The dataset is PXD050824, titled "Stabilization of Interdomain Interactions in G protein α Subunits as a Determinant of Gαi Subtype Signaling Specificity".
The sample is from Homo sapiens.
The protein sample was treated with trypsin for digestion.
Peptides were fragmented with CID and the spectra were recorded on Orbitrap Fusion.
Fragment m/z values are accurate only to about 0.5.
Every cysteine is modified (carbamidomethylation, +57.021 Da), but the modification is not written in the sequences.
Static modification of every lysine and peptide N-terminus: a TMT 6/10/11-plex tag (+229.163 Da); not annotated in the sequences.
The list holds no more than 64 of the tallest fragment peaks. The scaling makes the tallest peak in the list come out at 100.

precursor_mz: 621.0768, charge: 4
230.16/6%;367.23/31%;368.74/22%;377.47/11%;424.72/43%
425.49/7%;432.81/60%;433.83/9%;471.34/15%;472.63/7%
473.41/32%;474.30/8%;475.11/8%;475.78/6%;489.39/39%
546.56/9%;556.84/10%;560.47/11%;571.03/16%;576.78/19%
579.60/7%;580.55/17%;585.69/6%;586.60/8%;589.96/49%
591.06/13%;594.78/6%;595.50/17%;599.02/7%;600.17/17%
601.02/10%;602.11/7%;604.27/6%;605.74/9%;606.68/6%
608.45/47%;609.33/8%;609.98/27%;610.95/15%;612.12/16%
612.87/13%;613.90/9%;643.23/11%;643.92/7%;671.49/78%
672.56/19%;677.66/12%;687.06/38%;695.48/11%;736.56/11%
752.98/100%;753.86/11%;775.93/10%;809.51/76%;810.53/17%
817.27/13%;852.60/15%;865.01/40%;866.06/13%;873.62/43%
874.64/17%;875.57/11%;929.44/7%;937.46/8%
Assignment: LQHQQLYYSQDDSNRK
Certainty: 99%
Next best: none found
Molecular formula: C102[13C]8H171N29[15N]2O34 | Calculated mass: 2480.2814 Da | Explained intensity: 56% | Cleavages seen: 10 of 15 | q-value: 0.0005 | From protein: Plakophilin-4 (PKP4, Q99569) | Taxon: Homo sapiens | Measured neutral mass: 2480.278 Da | Residues whose order the peaks leave open: L1-Q2, Q10-D11, S13-K16
Marked peaks:
230.16/6% ?;367.23/31% y(4) 2+;368.74/22% b(4) 2+;377.47/11% ?;424.72/43% y(5) 2+
425.49/7% ?;432.81/60% b(5) 2+;433.83/9% ?;471.34/15% b(2);472.63/7% ?
473.41/32% ?;474.30/8% ?;475.11/8% ?;475.78/6% ?;489.39/39% b(6) 2+
546.56/9% y(7) 2+;556.84/10% ?;560.47/11% ?;571.03/16% b(7) 2+;576.78/19% ?
579.60/7% ?;580.55/17% ?;585.69/6% ?;586.60/8% ?;589.96/49% y(8) 2+
591.06/13% ?;594.78/6% ?;595.50/17% ?;599.02/7% ?;600.17/17% ?
601.02/10% ?;602.11/7% ?;604.27/6% ?;605.74/9% ?;606.68/6% ?
608.45/47% b(3);609.33/8% b(3) 13C;609.98/27% ?;610.95/15% ?;612.12/16% ?
612.87/13% ?;613.90/9% ?;643.23/11% ?;643.92/7% ?;671.49/78% y(9) 2+
672.56/19% ?;677.66/12% ?;687.06/38% b(9)-H2O 2+;695.48/11% ?;736.56/11% b(4)
752.98/100% y(10) 2+;753.86/11% ?;775.93/10% ?;809.51/76% y(11) 2+;810.53/17% ?
817.27/13% b(11) 2+;852.60/15% ?;865.01/40% ?;866.06/13% ?;873.62/43% y(12) 2+
874.64/17% ?;875.57/11% ?;929.44/7% ?;937.46/8% y(13) 2+